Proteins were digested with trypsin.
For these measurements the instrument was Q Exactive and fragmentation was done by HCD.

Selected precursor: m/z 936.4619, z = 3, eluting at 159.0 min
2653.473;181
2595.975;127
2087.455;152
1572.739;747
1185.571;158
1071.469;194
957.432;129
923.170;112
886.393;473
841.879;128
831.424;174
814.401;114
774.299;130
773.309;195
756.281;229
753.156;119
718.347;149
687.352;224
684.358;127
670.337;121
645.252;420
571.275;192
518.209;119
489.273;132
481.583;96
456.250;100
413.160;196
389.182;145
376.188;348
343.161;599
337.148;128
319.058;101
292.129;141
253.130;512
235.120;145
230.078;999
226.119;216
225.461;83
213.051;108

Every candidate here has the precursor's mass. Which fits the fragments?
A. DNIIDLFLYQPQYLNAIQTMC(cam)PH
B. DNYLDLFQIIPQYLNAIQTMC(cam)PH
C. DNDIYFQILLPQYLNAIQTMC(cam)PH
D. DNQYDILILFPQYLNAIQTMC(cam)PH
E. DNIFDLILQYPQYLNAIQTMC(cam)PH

A fits best. b and y ions matched to peaks: 14 for A, 9 for B, 9 for C, 9 for D and 12 for E.

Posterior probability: 99%
Annotated peaks:
- b2, 230.078
- y13, 1572.739
- b3, 343.161
- y2, 253.130
- y7, 886.393
- y5, 645.252
- internal DLF, 376.188
- y6-NH3, 756.281
- internal PQYLNA, 687.352
- internal QP, 226.119
- y3, 413.160
- y6, 773.309
- y9, 1071.469
- b5, 571.275
- b7, 831.424
- y2-H2O, 235.120
- internal YQP, 389.182
- internal YQ, 292.129
- internal IDLF, 489.273
- y8, 957.432
- b6, 684.358
- b7-NH3, 814.401
- b2-NH3, 213.051
- b4, 456.250